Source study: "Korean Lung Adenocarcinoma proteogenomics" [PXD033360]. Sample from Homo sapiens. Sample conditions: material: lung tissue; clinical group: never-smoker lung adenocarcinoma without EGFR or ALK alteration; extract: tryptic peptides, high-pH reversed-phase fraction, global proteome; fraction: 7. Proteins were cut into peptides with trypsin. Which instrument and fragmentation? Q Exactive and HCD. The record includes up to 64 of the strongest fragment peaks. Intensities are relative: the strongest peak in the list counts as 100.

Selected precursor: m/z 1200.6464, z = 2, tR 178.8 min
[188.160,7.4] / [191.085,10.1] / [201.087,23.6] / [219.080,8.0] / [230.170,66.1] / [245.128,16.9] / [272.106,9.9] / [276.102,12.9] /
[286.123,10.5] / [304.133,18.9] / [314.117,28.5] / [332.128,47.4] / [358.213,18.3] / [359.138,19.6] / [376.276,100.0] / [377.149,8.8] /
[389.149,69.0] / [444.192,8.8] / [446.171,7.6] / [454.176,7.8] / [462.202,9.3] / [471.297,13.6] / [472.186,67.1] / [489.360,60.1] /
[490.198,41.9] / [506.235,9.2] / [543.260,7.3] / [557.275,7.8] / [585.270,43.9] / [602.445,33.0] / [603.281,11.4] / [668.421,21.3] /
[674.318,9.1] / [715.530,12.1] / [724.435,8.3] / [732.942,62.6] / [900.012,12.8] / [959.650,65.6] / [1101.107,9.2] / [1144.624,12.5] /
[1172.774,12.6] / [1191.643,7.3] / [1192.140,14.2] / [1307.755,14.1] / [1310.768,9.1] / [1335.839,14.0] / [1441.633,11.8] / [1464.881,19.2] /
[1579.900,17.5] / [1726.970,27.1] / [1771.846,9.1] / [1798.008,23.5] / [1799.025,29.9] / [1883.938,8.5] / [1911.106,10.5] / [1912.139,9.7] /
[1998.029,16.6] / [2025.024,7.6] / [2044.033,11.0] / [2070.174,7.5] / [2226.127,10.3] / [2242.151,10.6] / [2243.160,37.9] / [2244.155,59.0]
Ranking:
1. (ac)-ASMGTLAFDEYGRPFLIIK(tmt) [99%]
Theoretical neutral mass: 2399.2762 Da
Precursor mass error: +0.9 ppm
Share of listed intensity explained: 77%
Cleavages seen: 15 of 18
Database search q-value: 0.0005
Species: Homo sapiens
Order not shown by the fragments: A1-S2, G12-R13, P14-F15
Ions assigned:
y1	376.276
b4	389.149
b5-H2O	472.186
tag ion	230.170
y6	959.650
y10^2+	732.942
y2	489.360
b3	332.128
b6-H2O	585.270
b5	490.198
y3	602.445
y13 iso1	1799.025
b3-H2O	314.117
y12	1726.970
b2	201.087
y13	1798.008
y9^2+	668.421
y10	1464.881
a3	304.133
internal-PFL	358.213
y11	1579.900
internal-PF	245.128
p-NH3^2+	1192.140
y9	1335.839
internal-PFLI	471.297
internal-SMG	276.102
y8	1172.774
y4	715.530
b13	1441.633
b6	603.281
y14	1911.106
internal-SM-CO	191.085
a5	462.202
internal-EYGR	506.235
b7	674.318
internal-SMGT	377.149
y10-NH3^2+	724.435
internal-SM	219.080
b18	2025.024
p-H2O^2+	1191.643